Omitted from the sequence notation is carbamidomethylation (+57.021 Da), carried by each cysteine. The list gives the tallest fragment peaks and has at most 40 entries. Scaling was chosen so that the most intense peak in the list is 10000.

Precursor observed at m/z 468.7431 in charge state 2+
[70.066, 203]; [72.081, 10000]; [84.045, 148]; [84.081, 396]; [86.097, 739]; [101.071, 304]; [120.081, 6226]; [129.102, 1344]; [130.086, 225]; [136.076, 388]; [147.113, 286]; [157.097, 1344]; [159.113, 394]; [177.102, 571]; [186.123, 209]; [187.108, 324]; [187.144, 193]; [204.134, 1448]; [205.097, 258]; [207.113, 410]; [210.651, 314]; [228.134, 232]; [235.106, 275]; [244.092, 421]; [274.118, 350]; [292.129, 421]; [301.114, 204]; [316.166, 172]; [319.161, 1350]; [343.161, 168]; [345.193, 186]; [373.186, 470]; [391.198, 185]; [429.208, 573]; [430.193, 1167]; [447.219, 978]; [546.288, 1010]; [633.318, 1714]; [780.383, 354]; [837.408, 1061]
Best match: VGFSVQDGK - 99%
PTMs: none
Chemical formula: C41H65N11O14
Theoretical neutral mass: 935.4712 Da
Precursor mass error: +0.4 ppm
Cleavages seen: 8 of 8
Neutral mass: 935.472 Da
Peak identities: 147.11 (y1 +K), 204.13 (y2 +G), 319.16 (y3 +D), 447.22 (y4 +Q), 546.29 (y5 +V), 633.32 (y6 +S), 780.38 (y7 +F), 837.41 (y8 +G), 157.10 (b2 +VG), 391.20 (b4 +FS), 130.09 (y1-NH3), 186.12 (y2-H2O), 187.11 (y2-NH3), 429.21 (y4-H2O), 430.19 (y4-NH3), 373.19 (b4-H2O), 129.10 (a2), 177.10 (int. GF-CO), 205.10 (int. GF), 207.11 (int. FS-CO), 228.13 (int. VQ), 235.11 (int. FS), 244.09 (int. QD), 274.12 (int. GFS-H2O), 292.13 (int. GFS), 301.11 (int. QDG), 343.16 (int. VQD), 72.08 (immonium V), 84.05 (immonium Q-NH3), 84.08 (immonium K-NH3), 101.07 (immonium Q), 120.08 (immonium F)

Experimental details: Multi-omics study (metagenomics, metatranscriptomics, metabolomics and metaproteomics) of fecal microbiomes from people with Parkinson's disease, people with idiopathic REM sleep behaviour disorder (a prodrome of Parkinson's disease) and healthy controls. These runs are label-free metaproteomics of stool samples, aimed at functional differences of the gut microbiome between the groups. Sample details: organism: human gut metagenome; material: feces; clinical group: idiopathic REM sleep behaviour disorder. Enzyme used for proteolysis: trypsin. The instrument used was Q Exactive HF.